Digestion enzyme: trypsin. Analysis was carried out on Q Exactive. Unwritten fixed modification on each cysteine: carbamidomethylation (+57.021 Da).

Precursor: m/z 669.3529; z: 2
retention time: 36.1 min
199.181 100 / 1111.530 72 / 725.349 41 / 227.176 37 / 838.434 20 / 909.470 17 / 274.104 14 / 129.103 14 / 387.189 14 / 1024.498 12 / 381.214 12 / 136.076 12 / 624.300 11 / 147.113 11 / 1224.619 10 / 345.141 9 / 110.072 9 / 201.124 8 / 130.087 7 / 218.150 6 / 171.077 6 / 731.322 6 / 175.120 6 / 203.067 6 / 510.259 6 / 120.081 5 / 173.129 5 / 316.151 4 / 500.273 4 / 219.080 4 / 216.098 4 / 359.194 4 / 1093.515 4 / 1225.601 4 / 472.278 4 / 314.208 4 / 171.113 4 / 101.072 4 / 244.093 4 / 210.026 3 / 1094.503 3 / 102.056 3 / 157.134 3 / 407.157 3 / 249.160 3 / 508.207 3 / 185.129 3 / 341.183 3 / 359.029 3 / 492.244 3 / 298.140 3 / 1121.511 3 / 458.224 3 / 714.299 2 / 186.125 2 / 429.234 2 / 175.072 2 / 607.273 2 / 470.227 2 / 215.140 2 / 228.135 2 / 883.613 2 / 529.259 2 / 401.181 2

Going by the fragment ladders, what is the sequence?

Precursor m/z 669.3529, charge 2+, neutral mass 1336.691 Da.

In the y series, reading runs from the C-terminus and begins at water plus a proton (19.018):
y1 147.113: +128.095 = K
y2 218.150: +71.037 = A
y3 381.214: +163.064 = Y
y4 510.259: +129.045 = E
y5 624.300: +114.041 = N
y6 725.349: +101.049 = T
y7 838.434: +113.085 = L/I
y8 909.470: +71.036 = A
y9 1024.498: +115.028 = D
y10 1111.530: +87.032 = S
y11 1224.619: +113.089 = L/I
Gap from the last y ion to MH+: 113.08 = L/I

b ions in order from the N-terminus, measured from a proton (1.007):
b2 227.176: +226.169 = maybe L/I + L/I
b3 314.208: +87.032 = S
b4 429.234: +115.026 = D
b5 500.273: +71.039 = A

The matching peptide is ILSDAITNEYAK; 1336.687 Da is its calculated mass. The steps do not tell L from I, so the letters chosen there are not shown by the ladders.

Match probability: 0.99
Fragment matches: 147.113 (y1+); 218.150 (y2+); 381.214 (y3+); 510.259 (y4+); 624.300 (y5+); 725.349 (y6+); 838.434 (y7+); 909.470 (y8+); 1024.498 (y9+); 1111.530 (y10+); 1224.619 (y11+); 227.176 (b2+); 314.208 (b3+); 429.234 (b4+); 500.273 (b5+); 129.103 (y1-H2O+); 130.087 (y1-NH3+); 201.124 (y2-NH3+); 492.244 (y4-H2O+); 607.273 (y5-NH3+); 1093.515 (y10-H2O+); 1094.503 (y10-NH3+); 199.181 (a2+); 472.278 (a5+); 157.134 (int AI-CO); 175.072 (int SD-CO); 185.129 (int AI); 203.067 (int SD); 215.140 (int IT); 216.098 (int TN); 244.093 (int NE); 274.104 (int SDA); 298.140 (int LSD-H2O); 316.151 (int LSD); 345.141 (int TNE); 387.189 (int LSDA); 407.157 (int NEY); 458.224 (int ITNE); 508.207 (int TNEY); 102.056 (E immonium); 136.076 (Y immonium)